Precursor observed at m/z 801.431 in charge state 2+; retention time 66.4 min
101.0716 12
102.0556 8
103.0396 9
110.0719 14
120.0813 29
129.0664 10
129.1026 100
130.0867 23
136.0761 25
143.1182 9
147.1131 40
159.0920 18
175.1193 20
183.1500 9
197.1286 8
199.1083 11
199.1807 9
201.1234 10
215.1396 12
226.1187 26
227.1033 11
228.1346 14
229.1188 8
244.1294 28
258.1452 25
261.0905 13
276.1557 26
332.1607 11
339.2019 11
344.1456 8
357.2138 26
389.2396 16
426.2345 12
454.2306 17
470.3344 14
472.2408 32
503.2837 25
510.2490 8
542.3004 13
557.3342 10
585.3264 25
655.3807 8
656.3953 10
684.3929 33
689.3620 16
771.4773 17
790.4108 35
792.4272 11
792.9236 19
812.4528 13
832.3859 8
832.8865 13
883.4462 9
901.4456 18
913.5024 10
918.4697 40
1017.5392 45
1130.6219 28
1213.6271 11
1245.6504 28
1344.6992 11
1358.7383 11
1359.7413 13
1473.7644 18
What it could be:
1) KDLDLVQTWNLEK | 0.99
Modifications: none
Formula: C72H116N18O23
Explained intensity: 74%
Cleavages seen: 12 of 12
Source protein: Microtubule-actin cross-linking factor 1, isoforms 1/2/3/4/5 (MACF1, Q9UPN3)
Position in protein: 965-977
Measured neutral mass: 1600.847 Da
Fragment ions:
101.0716  Q immonium
102.0556  E immonium
129.1026  y1-H2O
130.0867  y1-NH3
147.1131  y1
159.0920  W immonium
201.1234  internal-DL-CO
226.1187  b2-H2O
227.1033  b2-NH3
228.1346  internal-VQ
229.1188  internal-DL
244.1294  b2
258.1452  y2-H2O
276.1557  y2
339.2019  b3-H2O
344.1456  internal-DLD
357.2138  b3
389.2396  y3
454.2306  b4-H2O
472.2408  b4
503.2837  y4
557.3342  a5
585.3264  b5
656.3953  a6
684.3929  b6
689.3620  y5
790.4108  y6
792.4272  prec-H2O^2
792.9236  prec-NH3^2
812.4528  b7
901.4456  y7-NH3
913.5024  b8
918.4697  y7
1017.5392  y8
1130.6219  y9
1213.6271  b10
1245.6504  y10
1358.7383  y11
1359.7413  y11 isotope
1473.7644  y12

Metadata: The sample under study is from Homo sapiens. Protease used: trypsin. The data were collected using HCD fragmentation.